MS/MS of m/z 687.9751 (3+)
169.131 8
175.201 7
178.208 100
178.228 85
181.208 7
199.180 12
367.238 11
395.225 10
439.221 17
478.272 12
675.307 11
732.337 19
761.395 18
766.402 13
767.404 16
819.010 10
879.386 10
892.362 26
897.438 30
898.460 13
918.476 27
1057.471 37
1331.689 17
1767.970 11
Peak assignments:
- y3 +YEK, 439.221
- y6 +EVV, 766.402
- y7 +M, 897.438
- y8 +C(cam), 1057.471
- b5, 675.307
- b7 +C(cam)G, 892.362
Possible peptides:
1. SK(gg)DMVC(cam)GIC(cam)MEVVYEK [90%]
PTMs: a diglycine remnant of ubiquitin on K2, carbamidomethylation on C6 and carbamidomethylation on C9; Monoisotopic mass: 2060.9039 Da; Precursor mass error: -0.2 ppm; Cleavages seen: 6 of 15; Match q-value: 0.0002; Organism: Homo sapiens; Residues the ladder does not order: S1-V5, C6-G7, E11-V13, Y14-K16

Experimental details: Material from Homo sapiens was analysed. Sample details: strain: HEK293T; material: cells; genotype: mysterin wild type overexpression; extract: K-ε-GG ubiquitin remnant peptide enrichment. Digestion was done with trypsin. Mass spectrometer Orbitrap Fusion Lumos, fragmentation HCD.